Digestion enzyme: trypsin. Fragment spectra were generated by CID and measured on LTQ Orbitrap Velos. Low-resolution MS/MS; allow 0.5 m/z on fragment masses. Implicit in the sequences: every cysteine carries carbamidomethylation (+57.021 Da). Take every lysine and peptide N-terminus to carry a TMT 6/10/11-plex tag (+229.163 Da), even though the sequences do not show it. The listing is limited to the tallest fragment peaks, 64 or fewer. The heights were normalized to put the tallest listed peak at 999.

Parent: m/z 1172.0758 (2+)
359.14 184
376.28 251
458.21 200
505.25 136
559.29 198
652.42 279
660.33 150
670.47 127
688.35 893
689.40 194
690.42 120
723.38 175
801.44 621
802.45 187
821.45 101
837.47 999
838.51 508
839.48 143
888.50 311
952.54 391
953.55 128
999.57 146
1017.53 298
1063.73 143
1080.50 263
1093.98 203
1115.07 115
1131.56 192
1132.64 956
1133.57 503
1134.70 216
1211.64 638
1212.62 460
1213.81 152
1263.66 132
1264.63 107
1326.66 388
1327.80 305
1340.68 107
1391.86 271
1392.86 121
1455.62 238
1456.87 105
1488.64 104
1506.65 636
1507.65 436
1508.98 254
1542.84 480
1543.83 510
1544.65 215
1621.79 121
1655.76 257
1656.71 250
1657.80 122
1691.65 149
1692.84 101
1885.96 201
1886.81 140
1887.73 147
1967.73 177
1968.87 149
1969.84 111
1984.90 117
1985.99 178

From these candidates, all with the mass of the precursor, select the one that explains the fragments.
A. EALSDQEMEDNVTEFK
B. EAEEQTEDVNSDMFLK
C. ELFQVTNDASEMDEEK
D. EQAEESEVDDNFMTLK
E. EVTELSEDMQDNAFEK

Answer E: EVTELSEDMQDNAFEK. Match counts for b and y ions: 7 for A, 7 for B, 5 for C, 7 for D and 27 for E.

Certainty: near certain
Annotated peaks: b1 359.14, y1 376.28, b2 458.21, y2 505.25, b3 559.29, y3 652.42, a4 660.33, b4-H2O 670.47, b4 688.35, b4+i 689.40, y4 723.38, b5 801.44, b5+i 802.45, y5 837.47, y5+i 838.51, b6 888.50, y6 952.54, y6+i 953.55, b7-H2O 999.57, b7 1017.53, y7 1080.50, b8 1132.64, b8+i 1133.57, y8 1211.64, y8+i 1212.62, b9 1263.66, b9+i 1264.63, y9 1326.66, y9+i 1327.80, y10 1455.62, b11-H2O 1488.64, b11 1506.65, b11+i 1507.65, y11 1542.84, y11+i 1543.83, y12 1655.76, y12+i 1656.71, b13 1691.65, b13+i 1692.84, y14 1885.96, y14+i 1886.81, y15 1984.90